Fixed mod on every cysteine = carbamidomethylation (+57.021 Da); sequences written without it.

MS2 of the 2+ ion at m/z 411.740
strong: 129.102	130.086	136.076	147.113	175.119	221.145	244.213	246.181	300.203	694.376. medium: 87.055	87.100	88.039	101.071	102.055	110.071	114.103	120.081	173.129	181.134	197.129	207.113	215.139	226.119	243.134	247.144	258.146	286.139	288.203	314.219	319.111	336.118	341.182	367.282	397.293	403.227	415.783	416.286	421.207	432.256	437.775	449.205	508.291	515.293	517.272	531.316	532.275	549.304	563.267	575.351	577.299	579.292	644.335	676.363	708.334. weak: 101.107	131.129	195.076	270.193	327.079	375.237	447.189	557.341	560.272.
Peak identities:
* 147.113 = y1
* 246.181 = y2
* 416.286 = y4
* 531.316 = y5
* 694.376 = y6
* 577.299 = b5
* 676.363 = b6
* 129.102 = y1-H2O
* 130.086 = y1-NH3
* 447.189 = b4-NH3
* 560.272 = b5-NH3
* 101.107 = a1
* 549.304 = a5
* 403.227 = prec-NH3(2+)
* 286.139 = internal-DGI
* 336.118 = internal-YDG
* 449.205 = internal-YDGI
* 88.039 = immonium D
* 136.076 = immonium Y
Suggested sequence: KYDGIVK
Probability: 99%
Competing matches: none
Modifications: none; Formula: C38H63N9O11

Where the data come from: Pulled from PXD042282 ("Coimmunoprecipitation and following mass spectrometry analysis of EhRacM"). Sample source (organism): Entamoeba histolytica HM-1:IMSS. Sample details: strain: HM-1:IMSS; material: trophozoites; genotype: empty vector (pEhEx-HA mock); treatment: DSP crosslinking; medium: BIS medium; extract: anti-HA co-immunoprecipitation eluate. Digestion of the proteins employed trypsin. Source instrument: Orbitrap Fusion Lumos.